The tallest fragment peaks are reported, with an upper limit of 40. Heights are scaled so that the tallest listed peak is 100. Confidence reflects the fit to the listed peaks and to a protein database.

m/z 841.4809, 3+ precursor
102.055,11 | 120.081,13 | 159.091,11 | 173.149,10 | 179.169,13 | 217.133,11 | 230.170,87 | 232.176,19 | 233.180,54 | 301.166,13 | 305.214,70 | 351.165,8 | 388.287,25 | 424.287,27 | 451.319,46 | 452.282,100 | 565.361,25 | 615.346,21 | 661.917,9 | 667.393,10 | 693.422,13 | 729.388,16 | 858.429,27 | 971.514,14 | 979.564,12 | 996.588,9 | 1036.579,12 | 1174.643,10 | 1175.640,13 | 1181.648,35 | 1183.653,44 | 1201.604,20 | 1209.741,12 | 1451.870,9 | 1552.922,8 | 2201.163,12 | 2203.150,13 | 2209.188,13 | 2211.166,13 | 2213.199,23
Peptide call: (tmtpro)-FYNELTEILVRFQNK(tmtpro) - confident, 99%
Calculated mass: 2521.4190 Da | Precursor mass error: +0.7 ppm | Bond coverage: 10 of 14 | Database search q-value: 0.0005 | Neutral mass: 2521.421 Da
Fragment matches: 102.055: imm E, 120.081: imm F, 305.214: cleaved tag, 424.287: a(1), 451.319: y(1), 452.282: b(1), 565.361: y(2), 615.346: b(2), 693.422: y(3), 729.388: b(3), 858.429: b(4), 971.514: b(5), 979.564: y(5)-NH3, 996.588: y(5), 1201.604: b(7)

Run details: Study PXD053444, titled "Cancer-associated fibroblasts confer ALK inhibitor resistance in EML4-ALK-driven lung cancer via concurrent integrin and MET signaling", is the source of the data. The sample material stems from Homo sapiens. Proteolysis was carried out with trypsin. The instrument in this experiment was Q Exactive; ions were fragmented by HCD.